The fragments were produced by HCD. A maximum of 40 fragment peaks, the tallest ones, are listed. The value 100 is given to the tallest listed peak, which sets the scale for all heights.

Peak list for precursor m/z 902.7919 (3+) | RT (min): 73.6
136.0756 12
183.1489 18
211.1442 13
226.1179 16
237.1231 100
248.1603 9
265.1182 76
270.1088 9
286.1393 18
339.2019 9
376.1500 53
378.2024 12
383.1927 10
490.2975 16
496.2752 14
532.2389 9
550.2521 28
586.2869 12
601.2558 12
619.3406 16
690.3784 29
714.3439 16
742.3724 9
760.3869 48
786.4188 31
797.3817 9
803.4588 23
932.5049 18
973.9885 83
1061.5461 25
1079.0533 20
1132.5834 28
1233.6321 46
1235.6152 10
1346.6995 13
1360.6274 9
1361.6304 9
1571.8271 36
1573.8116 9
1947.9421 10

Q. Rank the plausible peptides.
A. TYLGDPIPYDPQITAEELAEKTKN
Conf.: firm, 99%
Could also be: none

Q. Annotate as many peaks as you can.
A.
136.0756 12 Y immonium
183.1489 18 internal PI-CO
211.1442 13 internal PI
226.1179 16 internal PQ
237.1231 100 a2
248.1603 9 ?
265.1182 76 b2
270.1088 9 internal GDP
286.1393 18 internal LGD
339.2019 9 internal PQI
376.1500 53 internal PYD
378.2024 12 b3
383.1927 10 internal LGDP
490.2975 16 y4
496.2752 14 ?
532.2389 9 b5-H2O
550.2521 28 b5
586.2869 12 internal PIPYD
601.2558 12 ?
619.3406 16 y5
690.3784 29 y6
714.3439 16 internal PYDPQI
742.3724 9 b7-H2O
760.3869 48 b7
786.4188 31 y14++
797.3817 9 ?
803.4588 23 y7
932.5049 18 y8
973.9885 83 y17++
1061.5461 25 y9
1079.0533 20 y19++
1132.5834 28 y10
1233.6321 46 y11
1235.6152 10 ?
1346.6995 13 ?
1360.6274 9 ?
1361.6304 9 ?
1571.8271 36 y14
1573.8116 9 ?
1947.9421 10 ?